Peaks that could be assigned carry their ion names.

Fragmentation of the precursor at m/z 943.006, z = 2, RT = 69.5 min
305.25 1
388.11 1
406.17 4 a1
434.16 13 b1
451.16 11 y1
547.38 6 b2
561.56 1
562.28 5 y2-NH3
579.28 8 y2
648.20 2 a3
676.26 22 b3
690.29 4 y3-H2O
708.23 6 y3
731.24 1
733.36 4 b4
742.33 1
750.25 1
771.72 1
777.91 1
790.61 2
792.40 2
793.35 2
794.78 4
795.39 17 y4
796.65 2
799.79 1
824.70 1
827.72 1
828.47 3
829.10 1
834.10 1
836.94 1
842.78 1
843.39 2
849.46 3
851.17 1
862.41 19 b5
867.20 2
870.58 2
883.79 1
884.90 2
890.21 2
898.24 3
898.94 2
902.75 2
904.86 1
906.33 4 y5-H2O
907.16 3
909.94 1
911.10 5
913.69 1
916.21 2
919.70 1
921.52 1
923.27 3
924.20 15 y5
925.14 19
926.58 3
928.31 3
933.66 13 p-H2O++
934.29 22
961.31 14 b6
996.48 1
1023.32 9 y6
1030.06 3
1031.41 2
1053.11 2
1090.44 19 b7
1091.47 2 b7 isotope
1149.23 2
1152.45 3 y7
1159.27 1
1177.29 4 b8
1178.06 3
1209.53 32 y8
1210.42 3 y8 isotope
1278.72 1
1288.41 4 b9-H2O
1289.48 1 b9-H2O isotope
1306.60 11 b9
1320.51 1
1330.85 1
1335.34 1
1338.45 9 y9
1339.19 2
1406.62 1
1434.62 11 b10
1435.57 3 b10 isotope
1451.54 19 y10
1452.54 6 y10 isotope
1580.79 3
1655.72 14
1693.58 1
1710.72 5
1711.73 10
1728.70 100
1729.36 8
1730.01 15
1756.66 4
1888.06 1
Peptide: (tmtpro)-ELEGEVESEQK(tmtpro) - very high, 99%
Formula: C68[13C]14H135N15[15N]4O30
Calculated mass: 1883.9973 Da
Matched intensity: 50%
Backbone bonds with an ion: 10 of 10
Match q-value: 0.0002
Residues the ladder does not order: none

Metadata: The sample analysed here came from Homo sapiens. Sample details: strain: THP-1; material: cells, anti-FLAG immunoprecipitate; treatment: anti-FLAG pull-down; mixed bait: parental, FLAG-KANSL2, FLAG-KANSL3, FLAG-KAT8. Digestion enzyme: trypsin. The peptide ions were fragmented by CID; the mass spectrometer was Orbitrap Fusion Lumos. MS2 resolution: low (0.5 m/z tolerance).